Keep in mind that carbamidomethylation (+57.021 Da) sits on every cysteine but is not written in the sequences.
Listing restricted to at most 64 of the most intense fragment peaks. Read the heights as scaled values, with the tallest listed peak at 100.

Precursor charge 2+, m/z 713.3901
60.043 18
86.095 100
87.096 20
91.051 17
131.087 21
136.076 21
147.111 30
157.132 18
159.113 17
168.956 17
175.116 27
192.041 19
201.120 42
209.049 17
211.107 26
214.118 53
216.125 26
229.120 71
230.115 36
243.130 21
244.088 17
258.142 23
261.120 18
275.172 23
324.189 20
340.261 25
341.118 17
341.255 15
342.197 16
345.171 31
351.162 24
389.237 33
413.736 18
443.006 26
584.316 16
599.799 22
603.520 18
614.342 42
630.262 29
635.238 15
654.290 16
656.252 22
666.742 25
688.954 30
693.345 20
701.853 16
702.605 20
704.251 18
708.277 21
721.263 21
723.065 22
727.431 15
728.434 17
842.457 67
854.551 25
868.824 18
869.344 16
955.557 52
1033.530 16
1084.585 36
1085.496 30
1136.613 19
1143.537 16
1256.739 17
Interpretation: EVLELDLPELQK
Match probability: 0.90
Calculated mass: 1424.7763 Da; Backbone bonds with an ion: 8 of 11; Observed mass: 1424.766 Da; Residues whose order the peaks leave open: E1-V2, P8-L10
Annotated peaks:
60.043 18 ?
86.095 100 L/I immonium
87.096 20 ?
91.051 17 ?
131.087 21 ?
136.076 21 ?
147.111 30 y1
157.132 18 ?
159.113 17 ?
168.956 17 ?
175.116 27 ?
192.041 19 ?
201.120 42 a2
209.049 17 ?
211.107 26 b2-H2O
214.118 53 ?
216.125 26 ?
229.120 71 b2
230.115 36 ?
243.130 21 ?
244.088 17 ?
258.142 23 y2-NH3
261.120 18 ?
275.172 23 y2
324.189 20 b3-H2O
340.261 25 ?
341.118 17 ?
341.255 15 ?
342.197 16 b3
345.171 31 ?
351.162 24 ?
389.237 33 ?
413.736 18 ?
443.006 26 ?
584.316 16 b5
599.799 22 ?
603.520 18 ?
614.342 42 y5
630.262 29 ?
635.238 15 ?
654.290 16 ?
656.252 22 ?
666.742 25 ?
688.954 30 ?
693.345 20 ?
701.853 16 ?
702.605 20 ?
704.251 18 ?
708.277 21 ?
721.263 21 ?
723.065 22 ?
727.431 15 y6
728.434 17 ?
842.457 67 y7
854.551 25 ?
868.824 18 ?
869.344 16 ?
955.557 52 y8
1033.530 16 ?
1084.585 36 y9
1085.496 30 ?
1136.613 19 ?
1143.537 16 ?
1256.739 17 ?

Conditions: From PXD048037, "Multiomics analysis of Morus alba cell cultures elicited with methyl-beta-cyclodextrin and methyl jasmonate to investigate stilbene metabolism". Sample from Morus alba. Digestion: trypsin. Recorded with CID fragmentation (instrument: 6550 iFunnel Q-TOF LC/MS).